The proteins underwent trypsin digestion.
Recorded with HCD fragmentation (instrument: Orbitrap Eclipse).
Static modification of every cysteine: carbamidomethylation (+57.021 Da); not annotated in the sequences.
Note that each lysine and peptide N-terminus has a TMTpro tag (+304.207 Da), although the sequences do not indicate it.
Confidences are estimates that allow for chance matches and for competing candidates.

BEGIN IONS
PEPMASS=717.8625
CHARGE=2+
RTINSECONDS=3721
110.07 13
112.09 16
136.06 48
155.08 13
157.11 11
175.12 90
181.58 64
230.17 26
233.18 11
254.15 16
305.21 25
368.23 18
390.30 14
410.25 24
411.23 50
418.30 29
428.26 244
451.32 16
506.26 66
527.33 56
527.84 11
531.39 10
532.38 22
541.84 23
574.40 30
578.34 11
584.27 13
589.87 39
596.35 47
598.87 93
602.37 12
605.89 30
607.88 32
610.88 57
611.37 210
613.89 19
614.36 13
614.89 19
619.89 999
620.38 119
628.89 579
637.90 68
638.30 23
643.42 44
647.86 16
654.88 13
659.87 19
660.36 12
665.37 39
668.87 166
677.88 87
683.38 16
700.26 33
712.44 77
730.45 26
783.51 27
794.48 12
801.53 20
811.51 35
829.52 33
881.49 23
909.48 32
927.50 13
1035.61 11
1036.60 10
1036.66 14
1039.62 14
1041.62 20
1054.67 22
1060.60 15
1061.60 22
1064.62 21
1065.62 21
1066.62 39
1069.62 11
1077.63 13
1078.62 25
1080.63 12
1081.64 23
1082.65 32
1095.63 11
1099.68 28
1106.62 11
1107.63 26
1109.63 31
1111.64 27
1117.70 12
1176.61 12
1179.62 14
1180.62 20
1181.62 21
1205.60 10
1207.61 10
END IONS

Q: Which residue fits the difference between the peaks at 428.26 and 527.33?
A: The spacing comes out at 99.07. That corresponds to valine (V), residue mass 99.07.

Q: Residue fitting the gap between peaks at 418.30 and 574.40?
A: A gap of 156.10 fits arginine (R), residue mass 156.10.

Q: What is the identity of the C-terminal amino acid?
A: Arginine, written R.

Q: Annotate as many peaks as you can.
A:
112.09,imm. R-NH3
157.11,y1-H2O
175.12,y1
305.21,intact tag
390.30,a1
410.25,y4-H2O
411.23,y4-NH3
418.30,b1
428.26,y4
527.33,y5
574.40,b2
596.35,y6-H3PO4
643.42,b3-H3PO4
668.87,parent-H3PO4^2
909.48,b5-H3PO4

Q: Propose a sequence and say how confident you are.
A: LRS(+79.97)S(+79.97)VPGVR
Match probability: 99%

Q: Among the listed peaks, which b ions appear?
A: b1 and b2.

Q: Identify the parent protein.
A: Vimentin (Vim, P20152), residues 70 to 78.